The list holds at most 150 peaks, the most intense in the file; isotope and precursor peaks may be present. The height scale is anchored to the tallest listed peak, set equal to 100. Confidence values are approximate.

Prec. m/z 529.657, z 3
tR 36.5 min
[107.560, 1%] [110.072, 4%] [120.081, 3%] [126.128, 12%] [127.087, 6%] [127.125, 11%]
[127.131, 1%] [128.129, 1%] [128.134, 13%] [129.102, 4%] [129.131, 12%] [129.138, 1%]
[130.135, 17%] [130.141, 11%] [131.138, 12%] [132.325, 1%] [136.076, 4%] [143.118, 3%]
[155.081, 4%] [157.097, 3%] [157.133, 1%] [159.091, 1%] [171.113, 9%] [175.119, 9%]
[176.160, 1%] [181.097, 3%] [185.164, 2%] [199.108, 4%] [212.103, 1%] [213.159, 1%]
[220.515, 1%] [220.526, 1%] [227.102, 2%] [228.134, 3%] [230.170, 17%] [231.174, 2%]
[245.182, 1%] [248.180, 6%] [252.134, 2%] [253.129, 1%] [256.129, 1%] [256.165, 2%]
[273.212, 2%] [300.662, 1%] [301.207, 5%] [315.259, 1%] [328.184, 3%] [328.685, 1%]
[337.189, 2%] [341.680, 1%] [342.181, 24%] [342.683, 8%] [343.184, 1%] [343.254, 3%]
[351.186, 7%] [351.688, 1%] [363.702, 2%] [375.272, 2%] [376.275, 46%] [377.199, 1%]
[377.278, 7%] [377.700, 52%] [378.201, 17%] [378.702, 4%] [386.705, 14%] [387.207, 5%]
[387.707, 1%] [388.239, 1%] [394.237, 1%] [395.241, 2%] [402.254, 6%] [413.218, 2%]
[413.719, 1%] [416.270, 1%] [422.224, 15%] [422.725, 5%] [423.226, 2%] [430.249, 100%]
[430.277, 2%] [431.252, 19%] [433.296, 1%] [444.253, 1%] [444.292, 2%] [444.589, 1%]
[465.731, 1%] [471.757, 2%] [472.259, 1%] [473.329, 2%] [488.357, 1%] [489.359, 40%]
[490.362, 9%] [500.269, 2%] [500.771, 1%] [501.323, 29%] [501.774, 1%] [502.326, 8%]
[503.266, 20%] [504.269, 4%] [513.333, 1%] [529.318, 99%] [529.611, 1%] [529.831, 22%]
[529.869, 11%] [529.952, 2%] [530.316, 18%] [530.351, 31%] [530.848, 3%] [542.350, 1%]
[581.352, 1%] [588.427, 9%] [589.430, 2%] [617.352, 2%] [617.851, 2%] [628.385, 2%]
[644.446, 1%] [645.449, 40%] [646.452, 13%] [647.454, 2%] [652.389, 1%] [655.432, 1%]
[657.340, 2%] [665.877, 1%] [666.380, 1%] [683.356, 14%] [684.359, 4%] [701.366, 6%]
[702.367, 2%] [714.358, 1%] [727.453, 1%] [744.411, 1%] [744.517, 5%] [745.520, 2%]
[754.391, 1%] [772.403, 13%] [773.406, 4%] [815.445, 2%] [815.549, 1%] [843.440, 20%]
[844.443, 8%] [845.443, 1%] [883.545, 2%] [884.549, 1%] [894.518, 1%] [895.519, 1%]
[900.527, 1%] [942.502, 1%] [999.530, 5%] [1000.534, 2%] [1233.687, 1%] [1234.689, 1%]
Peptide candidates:
1. (+229.16)-SADPTAAVGVLK(+229.16) | 98%
Chemical formula: C65[13C]8H125N15[15N]2O21; Share of listed intensity explained: 38%; Cleavages seen: 9 of 11
Peak identities: [(126.128, "reporter"), (127.125, "reporter"), (127.131, "reporter"), (128.129, "reporter"), (128.134, "reporter"), (129.131, "reporter"), (129.138, "reporter"), (130.135, "reporter"), (130.141, "reporter"), (131.138, "reporter"), (228.134, "int(AVG)"), (230.170, "cleaved tag"), (231.174, "cleaved tag M+1"), (245.182, "y2++"), (256.165, "int(VGV)"), (376.275, "y1"), (377.278, "y1 M+1"), (388.239, "b2"), (489.359, "y2"), (490.362, "y2 M+1"), (503.266, "b3"), (504.269, "b3 M+1"), (588.427, "y3"), (589.430, "y3 M+1"), (645.449, "y4"), (646.452, "y4 M+1"), (647.454, "y4 M+2"), (683.356, "b5-H2O"), (684.359, "b5-H2O M+1"), (701.366, "b5"), (702.367, "b5 M+1"), (744.411, "a6"), (744.517, "y5"), (745.520, "y5 M+1"), (754.391, "b6-H2O"), (772.403, "b6"), (773.406, "b6 M+1"), (815.445, "a7"), (815.549, "y6"), (843.440, "b7"), (844.443, "b7 M+1"), (845.443, "b7 M+2"), (942.502, "b8"), (999.530, "b9"), (1000.534, "b9 M+1")]

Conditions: The sample is from Oceanidesulfovibrio marinus. Experimental condition: run type: fraction series; strain: CS1; material: cells. The protease used was trypsin. Acquired on Q Exactive Plus with HCD.